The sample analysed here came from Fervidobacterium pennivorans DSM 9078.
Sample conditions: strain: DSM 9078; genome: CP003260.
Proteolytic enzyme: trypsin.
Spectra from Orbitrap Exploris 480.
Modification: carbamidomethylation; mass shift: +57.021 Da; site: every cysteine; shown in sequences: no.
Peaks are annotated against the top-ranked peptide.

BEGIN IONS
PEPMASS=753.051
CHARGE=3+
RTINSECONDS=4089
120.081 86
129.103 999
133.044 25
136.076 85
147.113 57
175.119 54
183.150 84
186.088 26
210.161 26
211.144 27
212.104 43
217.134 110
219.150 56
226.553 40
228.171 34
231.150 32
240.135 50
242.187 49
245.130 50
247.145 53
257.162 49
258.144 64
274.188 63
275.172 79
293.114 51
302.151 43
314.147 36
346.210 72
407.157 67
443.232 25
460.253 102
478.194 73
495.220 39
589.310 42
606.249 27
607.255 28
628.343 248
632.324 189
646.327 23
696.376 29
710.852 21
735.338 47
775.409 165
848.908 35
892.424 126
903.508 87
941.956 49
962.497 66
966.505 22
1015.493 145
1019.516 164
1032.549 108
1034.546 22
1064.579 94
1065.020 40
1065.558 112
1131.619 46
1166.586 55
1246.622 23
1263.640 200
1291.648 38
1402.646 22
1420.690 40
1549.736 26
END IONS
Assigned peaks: y1+ +R (175.119), y2+ +V (274.188), y5+ +PQE (628.343), y6+ +F (775.409), y7+ +K (903.508), y8+ +E (1032.549), y9+ +V (1131.619), y10+ +C (1291.648), y10++ (646.327), y11+ +E (1420.690), y11++ (710.852), y12+ +E (1549.736), y13++ +F (848.908), y14++ +S (892.424), y15++ +V (941.956), y16++ +F (1015.493), y17++ +V (1065.020), b2+ +KV (228.171), b8+ (966.505), y2-NH3+ (257.162), b2-H2O+ (210.161), b2-NH3+ (211.144), F immonium (120.081), C(cam) immonium (133.044)
Top hit: KVFVSFEECVEKFPQEVR, probability 0.99
PTMs: only the fixed ones
Molecular formula: C103H157N25O30S
Theoretical neutral mass: 2256.1249 Da
Backbone bonds with an ion: 15 of 17
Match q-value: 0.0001
Taxon: Fervidobacterium pennivorans
Observed mass: 2256.131 Da
Order not shown by the fragments: P14-E16